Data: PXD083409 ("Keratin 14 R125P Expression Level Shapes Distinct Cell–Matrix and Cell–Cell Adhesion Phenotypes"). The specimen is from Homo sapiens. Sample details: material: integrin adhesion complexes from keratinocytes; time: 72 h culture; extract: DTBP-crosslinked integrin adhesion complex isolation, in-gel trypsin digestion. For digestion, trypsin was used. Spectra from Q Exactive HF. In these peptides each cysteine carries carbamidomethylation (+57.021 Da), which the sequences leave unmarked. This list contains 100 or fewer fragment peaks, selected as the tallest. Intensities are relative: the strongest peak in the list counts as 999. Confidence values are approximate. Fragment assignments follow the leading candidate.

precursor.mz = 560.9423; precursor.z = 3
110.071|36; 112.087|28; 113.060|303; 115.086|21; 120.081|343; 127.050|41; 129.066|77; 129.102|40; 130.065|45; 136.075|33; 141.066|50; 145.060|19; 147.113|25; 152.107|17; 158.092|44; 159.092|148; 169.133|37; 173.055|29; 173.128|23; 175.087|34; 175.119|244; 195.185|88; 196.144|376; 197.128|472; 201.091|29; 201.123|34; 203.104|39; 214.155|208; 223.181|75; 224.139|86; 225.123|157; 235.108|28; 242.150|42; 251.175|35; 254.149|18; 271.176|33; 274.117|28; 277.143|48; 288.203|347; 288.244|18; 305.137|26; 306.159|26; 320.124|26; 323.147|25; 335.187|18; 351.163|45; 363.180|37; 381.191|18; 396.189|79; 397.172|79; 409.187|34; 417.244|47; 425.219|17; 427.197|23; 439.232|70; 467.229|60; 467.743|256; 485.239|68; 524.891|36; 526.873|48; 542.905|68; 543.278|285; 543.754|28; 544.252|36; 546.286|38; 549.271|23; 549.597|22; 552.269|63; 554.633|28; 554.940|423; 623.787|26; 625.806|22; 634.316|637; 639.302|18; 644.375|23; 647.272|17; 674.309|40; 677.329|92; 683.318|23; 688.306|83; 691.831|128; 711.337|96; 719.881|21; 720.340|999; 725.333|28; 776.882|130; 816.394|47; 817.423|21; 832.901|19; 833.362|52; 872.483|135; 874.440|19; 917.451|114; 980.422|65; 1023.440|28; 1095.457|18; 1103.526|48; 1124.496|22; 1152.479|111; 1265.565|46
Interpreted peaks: 175.119: y1, 288.203: y2, 417.244: y3, 546.286: y4, 677.329: y5, 467.743: y7 2+, 634.316: y9 2+, 691.831: y10 2+, 720.340: y11 2+, 776.882: y12 2+, 242.150: b2, 158.092: y1-NH3, 917.451: y7-NH3, 1103.526: y8-NH3, 552.269: y8-NH3 2+, 625.806: y9-NH3 2+, 683.318: y10-NH3 2+, 711.337: y11-H2O 2+, 224.139: b2-H2O, 225.123: b2-NH3, 396.189: b4-H2O, 397.172: b4-NH3, 623.787: b10-H2O 2+, 688.306: b11-H2O 2+, 214.155: a2, 271.176: a3, 554.940: prec-H2O 3+, 145.060: internal-GD-CO, 173.055: internal-GD, 320.124: internal-GDF, 112.087: Imm-R-NH3, 120.081: Imm-F, 159.092: Imm-W
Shortlist:
1. QLGDFWTRMEELR, probability 0.99
PTMs: none
Calculated monoisotopic mass: 1679.8090 Da
Explained intensity: 57%
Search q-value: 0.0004
From protein: Laminin subunit beta-3 (LAMB3, Q13751)
Residues: 1035-1047
Protein's organism: Homo sapiens
Observed mass: 1679.805 Da
Order not fixed by the main ion series: F5-W6, T7-R8